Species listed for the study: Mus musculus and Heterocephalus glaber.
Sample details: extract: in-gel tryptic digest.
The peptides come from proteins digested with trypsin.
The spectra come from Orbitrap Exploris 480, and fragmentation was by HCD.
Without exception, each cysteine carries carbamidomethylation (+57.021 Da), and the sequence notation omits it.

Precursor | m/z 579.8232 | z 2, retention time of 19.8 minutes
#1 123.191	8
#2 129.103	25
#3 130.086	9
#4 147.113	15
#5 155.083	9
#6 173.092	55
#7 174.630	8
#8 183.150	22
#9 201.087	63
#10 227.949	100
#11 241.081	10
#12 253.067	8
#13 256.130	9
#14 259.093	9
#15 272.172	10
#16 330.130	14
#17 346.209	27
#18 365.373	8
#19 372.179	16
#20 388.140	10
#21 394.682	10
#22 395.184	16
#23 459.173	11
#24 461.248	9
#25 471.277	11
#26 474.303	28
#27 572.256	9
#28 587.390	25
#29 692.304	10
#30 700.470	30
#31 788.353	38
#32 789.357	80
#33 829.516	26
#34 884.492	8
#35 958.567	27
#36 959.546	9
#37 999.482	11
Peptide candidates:
1) AEEELIKAQK [very strong]
Elemental formula: C50H87N13O18
Theoretical neutral mass: 1157.6292 Da
Precursor mass error: +2.3 ppm
Measured neutral mass: 1157.632 Da
Residues the ladder does not order: A1-E2, A8-Q9
Interpreted peaks:
y1-H2O: 129.103
y1-NH3: 130.086
y1: 147.113
a2: 173.092
b2: 201.087
internal-EE-H2O: 241.081
internal-EE: 259.093
b3: 330.130
y3: 346.209
internal-EEL: 372.179
b4: 459.173
y4: 474.303
b5: 572.256
y5: 587.390
y6: 700.470
y7: 829.516